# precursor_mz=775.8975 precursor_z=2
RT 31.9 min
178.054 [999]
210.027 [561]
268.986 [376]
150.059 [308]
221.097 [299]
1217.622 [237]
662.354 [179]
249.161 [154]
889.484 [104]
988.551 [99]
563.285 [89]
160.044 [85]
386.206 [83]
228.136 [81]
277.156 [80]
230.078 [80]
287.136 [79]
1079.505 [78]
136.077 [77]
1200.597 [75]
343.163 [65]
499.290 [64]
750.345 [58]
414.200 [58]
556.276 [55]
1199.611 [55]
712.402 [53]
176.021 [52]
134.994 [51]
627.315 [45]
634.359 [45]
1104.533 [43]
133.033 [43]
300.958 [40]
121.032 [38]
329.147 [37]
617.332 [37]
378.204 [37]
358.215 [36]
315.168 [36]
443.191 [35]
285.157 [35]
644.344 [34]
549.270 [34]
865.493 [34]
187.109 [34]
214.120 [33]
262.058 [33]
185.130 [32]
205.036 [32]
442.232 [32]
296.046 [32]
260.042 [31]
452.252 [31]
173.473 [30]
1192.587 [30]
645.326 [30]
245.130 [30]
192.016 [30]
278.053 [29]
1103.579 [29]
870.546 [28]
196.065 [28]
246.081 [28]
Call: YITGQVINVDGGLAM (confidence 99%)
Chemical formula: C68H111N17O22S
Calculated mass: 1549.7810 Da
Share of listed intensity explained: 42%
Bonds covered: 10 of 14
From protein: 3-oxoacyl-[acyl-carrier-protein] reductase (fabG, Q1Q325)
Location: 233-247
Explained peaks: y1 = 150.059, y2 = 221.097, b12 = 1217.622, b6 = 662.354, a2 = 249.161, b8 = 889.484, b9 = 988.551, b5 = 563.285, internal TGQV = 386.206, internal GGL = 228.136, b2 = 277.156, internal DGG = 230.078, internal TGQ = 287.136, immonium Y = 136.077, b12-NH3 = 1200.597, internal DGGL = 343.163, b12-H2O = 1199.611, a6 = 634.359, internal NVD = 329.147, b3 = 378.204, internal GQV = 285.157, b6-H2O = 644.344, internal INVD = 442.232, b6-NH3 = 645.326, b10 = 1103.579

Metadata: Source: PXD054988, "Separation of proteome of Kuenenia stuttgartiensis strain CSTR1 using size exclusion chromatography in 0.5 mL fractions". Derived from Candidatus Kuenenia stuttgartensis. The proteins had been digested by trypsin. Setup: Orbitrap Fusion, HCD.